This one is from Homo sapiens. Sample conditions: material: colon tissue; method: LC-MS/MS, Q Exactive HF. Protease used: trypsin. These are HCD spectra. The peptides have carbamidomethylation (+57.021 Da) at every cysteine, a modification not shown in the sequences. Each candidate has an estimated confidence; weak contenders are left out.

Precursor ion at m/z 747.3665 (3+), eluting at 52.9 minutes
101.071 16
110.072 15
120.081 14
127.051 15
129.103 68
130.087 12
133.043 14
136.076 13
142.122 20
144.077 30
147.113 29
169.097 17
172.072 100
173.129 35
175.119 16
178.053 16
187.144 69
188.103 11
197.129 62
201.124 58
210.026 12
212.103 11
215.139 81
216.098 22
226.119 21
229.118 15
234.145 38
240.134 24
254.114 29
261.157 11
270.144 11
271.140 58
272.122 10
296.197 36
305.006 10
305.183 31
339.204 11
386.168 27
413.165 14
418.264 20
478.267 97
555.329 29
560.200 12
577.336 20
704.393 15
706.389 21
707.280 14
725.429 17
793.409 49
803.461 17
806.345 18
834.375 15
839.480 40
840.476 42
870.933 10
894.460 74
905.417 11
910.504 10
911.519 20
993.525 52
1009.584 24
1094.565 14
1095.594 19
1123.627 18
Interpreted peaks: 147.113 [y1 +K], 234.145 [y2 +S], 305.183 [y3 +A], 418.264 [y4 +L], 555.329 [y5 +H], 725.429 [y7 +GL], 839.480 [y8 +N], 1009.584 [y10 +GL], 1123.627 [y11 +N], 870.933 [y16²⁺], 172.072 [b2 +NG], 271.140 [b3 +V], 386.168 [b4 +D], 129.103 [y1-H2O], 130.087 [y1-NH3], 201.124 [y4-NH3²⁺], 254.114 [b3-NH3], 144.077 [a2], 272.122 [internal GVD], 101.071 [immonium Q], 110.072 [immonium H], 133.043 [immonium C(cam)]
What it could be: {"NGVDINTCNQNGLNGLHLASK via the M+1 peak": "80%"}
Neutral mass: 2239.078 Da (M+1 peak)